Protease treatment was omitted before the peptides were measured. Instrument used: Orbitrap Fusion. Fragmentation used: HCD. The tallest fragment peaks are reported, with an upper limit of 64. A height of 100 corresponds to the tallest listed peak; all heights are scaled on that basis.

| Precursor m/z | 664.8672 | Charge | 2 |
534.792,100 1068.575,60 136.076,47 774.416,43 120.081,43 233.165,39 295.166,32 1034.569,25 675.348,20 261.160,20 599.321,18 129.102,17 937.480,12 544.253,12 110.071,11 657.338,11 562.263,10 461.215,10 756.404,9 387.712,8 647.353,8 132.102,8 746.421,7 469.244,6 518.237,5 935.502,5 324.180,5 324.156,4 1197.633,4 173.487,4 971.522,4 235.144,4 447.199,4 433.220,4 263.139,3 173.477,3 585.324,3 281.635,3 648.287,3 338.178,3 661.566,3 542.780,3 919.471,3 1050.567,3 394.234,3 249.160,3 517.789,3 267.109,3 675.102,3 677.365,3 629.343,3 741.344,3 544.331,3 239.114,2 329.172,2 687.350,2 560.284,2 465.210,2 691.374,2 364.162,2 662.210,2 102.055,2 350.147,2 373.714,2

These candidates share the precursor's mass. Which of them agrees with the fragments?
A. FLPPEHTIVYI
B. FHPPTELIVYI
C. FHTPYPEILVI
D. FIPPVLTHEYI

Which one? A, FLPPEHTIVYI. b and y ions matched: 12 for A, 8 for B, 3 for C and 10 for D.

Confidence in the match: 99%
Assigned peaks: {"y1": 132.102, "y2": 295.166, "y3": 394.234, "y8": 971.522, "y9": 1068.575, "y9++": 534.792, "b2": 261.160, "b8": 935.502, "b9": 1034.569, "b9++": 517.789, "b10": 1197.633, "b10++": 599.321, "y9-H2O": 1050.567, "a2": 233.165, "int. VY-CO": 235.144, "int. HT": 239.114, "int. VY": 263.139, "int. EH": 267.109, "int. PPE": 324.156, "int. PEH": 364.162, "int. PPEH": 461.215, "int. PEHT": 465.210, "int. PPEHT": 562.263, "int. PPEHTI": 675.348, "int. PEHTIV": 677.365, "immonium E": 102.055, "immonium H": 110.071, "immonium F": 120.081, "immonium Y": 136.076}